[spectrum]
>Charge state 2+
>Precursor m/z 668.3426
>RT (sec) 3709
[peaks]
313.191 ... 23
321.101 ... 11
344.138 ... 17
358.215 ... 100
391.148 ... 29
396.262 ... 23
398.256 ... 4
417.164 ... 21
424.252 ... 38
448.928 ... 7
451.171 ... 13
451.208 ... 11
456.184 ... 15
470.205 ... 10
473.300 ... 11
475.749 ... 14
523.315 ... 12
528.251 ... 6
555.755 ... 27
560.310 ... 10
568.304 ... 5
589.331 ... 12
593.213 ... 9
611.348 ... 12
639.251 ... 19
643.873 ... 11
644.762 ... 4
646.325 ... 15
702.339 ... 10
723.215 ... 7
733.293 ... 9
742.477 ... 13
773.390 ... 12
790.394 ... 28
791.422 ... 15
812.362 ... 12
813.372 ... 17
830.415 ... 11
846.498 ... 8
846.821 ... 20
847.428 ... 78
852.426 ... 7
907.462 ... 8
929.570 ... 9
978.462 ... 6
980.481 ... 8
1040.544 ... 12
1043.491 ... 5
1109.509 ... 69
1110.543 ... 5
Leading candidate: IIMMGAMDNLVK (prob. 0.90)
Chemical formula: C57H102N14O16S3
Theoretical neutral mass: 1334.6760 Da
Precursor error: -4.0 ppm
Intensity explained: 38%
Measured neutral mass: 1334.671 Da
Marked peaks:
b3: 358.215
y8: 847.428
y10: 1109.509
y7: 790.394
y7-NH3: 773.390
y4: 473.300
y8-NH3: 830.415
y6-NH3: 702.339
y9: 978.462

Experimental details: The proteins were cleaved with trypsin.